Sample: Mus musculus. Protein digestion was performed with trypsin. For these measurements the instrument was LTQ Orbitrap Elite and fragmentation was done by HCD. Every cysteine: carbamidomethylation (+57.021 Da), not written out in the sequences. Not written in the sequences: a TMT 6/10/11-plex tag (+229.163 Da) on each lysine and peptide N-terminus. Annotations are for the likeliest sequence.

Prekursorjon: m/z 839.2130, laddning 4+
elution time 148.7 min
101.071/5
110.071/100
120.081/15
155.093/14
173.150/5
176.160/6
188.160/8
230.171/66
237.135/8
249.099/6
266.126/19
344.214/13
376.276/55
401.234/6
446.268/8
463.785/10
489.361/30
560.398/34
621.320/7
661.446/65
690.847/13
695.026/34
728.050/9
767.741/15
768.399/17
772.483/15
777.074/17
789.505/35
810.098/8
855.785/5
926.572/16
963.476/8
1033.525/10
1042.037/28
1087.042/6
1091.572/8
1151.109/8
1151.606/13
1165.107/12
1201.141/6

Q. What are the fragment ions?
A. Imm-Q at 101.071 | Imm-H at 110.071 | Imm-F at 120.081 | cleaved tag at 230.171 | internal-VH at 237.135 | internal-HQ at 266.126 | b1 at 344.214 | y1 at 376.276 | b2 at 401.234 | y6++ at 463.785 | y2 at 489.361 | y3 at 560.398 | b4 at 621.320 | y4 at 661.446 | b10++ at 690.847 | b14+++ at 695.026 | b15+++ at 728.050 | y5-NH3 at 772.483 | b16+++ at 777.074 | y5 at 789.505 | b17+++ at 810.098 | b18+++ at 855.785 | y6 at 926.572 | b14-NH3++ at 1033.525 | b14++ at 1042.037 | b15++ at 1091.572 | b16++ at 1165.107

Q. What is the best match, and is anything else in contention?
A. NGYGFINRNDTKEDVFVHQTAIK
Reliability: 0.99
Runners-up: -

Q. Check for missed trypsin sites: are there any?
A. 2 altogether: after R8 and K12.

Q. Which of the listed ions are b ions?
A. b1, b2, b4, b10, b14, b15, b16, b17 and b18.